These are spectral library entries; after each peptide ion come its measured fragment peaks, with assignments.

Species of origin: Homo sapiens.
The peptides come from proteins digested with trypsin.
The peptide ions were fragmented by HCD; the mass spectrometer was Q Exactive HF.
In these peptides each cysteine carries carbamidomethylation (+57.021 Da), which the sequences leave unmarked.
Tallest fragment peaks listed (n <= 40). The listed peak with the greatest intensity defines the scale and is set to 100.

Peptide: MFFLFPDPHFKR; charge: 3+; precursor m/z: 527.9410
	[110.072,9] (imm H)
	[120.081,100] (imm F)
	[129.102,21]
	[130.065,8]
	[133.044,10]
	[136.076,16]
	[147.113,5]
	[159.092,13]
	[175.087,4]
	[175.119,17] (y1)
	[206.100,24]
	[213.087,15] (int(PD))
	[233.164,33] (int(FL-CO))
	[235.106,51]
	[251.121,64] (a2)
	[261.160,18] (int(FL))
	[267.148,10] (int(FF-CO))
	[279.116,19] (b2)
	[280.111,4]
	[284.138,5]
	[294.174,19] (y4^2)
	[295.143,10] (int(FF))
	[341.160,4]
	[342.701,59] (y5^2)
	[408.227,4] (int(FFL))
	[426.186,8] (b3)
	[430.245,11]
	[448.739,23] (y7^2)
	[450.283,16] (y3)
	[487.266,21]
	[522.275,12] (y8^2)
	[587.341,5] (y4)
	[591.299,4]
	[613.332,13]
	[634.336,22]
	[667.369,8] (y5-NH3)
	[684.394,92] (y5)
	[794.364,35]
	[896.474,25] (y7)
	[1043.541,4] (y8)
Posterior probability: 0.99

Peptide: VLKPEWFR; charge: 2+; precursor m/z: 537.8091
	[84.045,14] (imm E-H2O)
	[84.081,39] (imm K-NH3)
	[86.097,93] (imm L/I)
	[87.056,4]
	[101.071,9]
	[102.055,8] (imm E)
	[110.072,20]
	[120.081,18] (imm F)
	[129.102,100]
	[130.086,7]
	[136.076,11]
	[143.118,10]
	[147.113,7]
	[149.045,5]
	[157.134,8]
	[159.113,14]
	[175.119,19] (y1)
	[185.129,4]
	[185.165,18] (a2)
	[187.108,4]
	[197.128,4]
	[199.180,17]
	[201.123,10]
	[207.112,5]
	[229.118,6]
	[242.186,7]
	[289.161,4]
	[299.062,14]
	[301.060,8]
	[367.682,4] (y5^2)
	[416.038,5]
	[431.732,8] (y6^2)
	[442.279,6]
	[484.325,4]
	[508.267,7] (y3)
	[533.302,5]
	[570.362,6]
	[734.362,65] (y5)
	[848.447,13]
	[862.457,10] (y6)
Posterior probability: 0.98

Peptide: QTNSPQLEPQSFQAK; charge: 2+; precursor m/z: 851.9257
	[129.102,9] (y1-H2O)
	[185.092,8] (int(SP))
	[213.087,11] (b2-NH3)
	[226.118,30] (int(PQ))
	[230.114,12] (b2)
	[286.139,12]
	[313.150,8] (int(SPQ))
	[339.203,8] (int(PQL))
	[395.167,8]
	[396.150,10]
	[413.177,11] (b4-H2O)
	[414.161,15] (b4-NH3)
	[420.224,9]
	[468.246,12] (int(PQLE))
	[493.273,8] (y4)
	[580.309,15] (y5)
	[588.275,11] (int(PQSFQ))
	[624.314,8]
	[636.836,12] (y11^2)
	[659.313,8] (int(PQSFQA))
	[696.631,8]
	[699.894,8]
	[719.957,9]
	[734.695,8]
	[739.286,10]
	[743.039,7]
	[746.447,11]
	[754.345,8]
	[791.408,7]
	[799.925,18]
	[805.420,100] (y7)
	[842.910,12] (parent-H2O^2)
	[880.409,11] (b8-H2O)
	[902.454,11]
	[916.451,11] (y8-H2O)
	[934.463,21] (y8)
	[1047.544,20] (y9)
	[1158.591,8] (y10-NH3)
	[1183.627,8]
	[1272.661,40] (y11)
Posterior probability: 0.99